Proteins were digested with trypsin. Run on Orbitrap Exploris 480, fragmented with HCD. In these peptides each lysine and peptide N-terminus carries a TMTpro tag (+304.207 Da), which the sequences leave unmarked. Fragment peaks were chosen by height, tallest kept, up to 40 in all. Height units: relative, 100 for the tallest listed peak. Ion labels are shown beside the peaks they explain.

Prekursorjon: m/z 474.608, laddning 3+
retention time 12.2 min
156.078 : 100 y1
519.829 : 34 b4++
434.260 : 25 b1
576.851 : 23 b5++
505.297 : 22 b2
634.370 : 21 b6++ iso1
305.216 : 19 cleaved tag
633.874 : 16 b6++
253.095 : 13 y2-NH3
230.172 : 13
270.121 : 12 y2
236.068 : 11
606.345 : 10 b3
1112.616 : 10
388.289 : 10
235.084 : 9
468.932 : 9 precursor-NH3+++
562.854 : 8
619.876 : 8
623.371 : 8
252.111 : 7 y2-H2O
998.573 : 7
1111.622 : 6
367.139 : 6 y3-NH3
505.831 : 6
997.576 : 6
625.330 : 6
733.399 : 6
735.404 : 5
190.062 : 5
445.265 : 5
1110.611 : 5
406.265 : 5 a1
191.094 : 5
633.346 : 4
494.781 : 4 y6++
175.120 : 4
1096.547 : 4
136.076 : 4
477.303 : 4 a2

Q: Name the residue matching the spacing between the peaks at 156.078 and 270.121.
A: The spacing comes out at 114.043. That corresponds to asparagine (N), residue mass 114.043.

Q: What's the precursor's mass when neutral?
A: 1420.802 Da = 3 × (m/z − 1.00728).

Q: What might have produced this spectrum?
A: EATKNNH (confidence 0.99)

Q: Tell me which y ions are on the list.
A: y1, y2 and y6.

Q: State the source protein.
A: Serine/threonine-protein kinase PAK 1 (Pak1, O88643), residues 539 to 545.

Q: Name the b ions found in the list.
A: b1, b2, b3, b4, b5 and b6.

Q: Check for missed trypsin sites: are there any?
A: The missed-cleavage count is 1, with no cut after K4.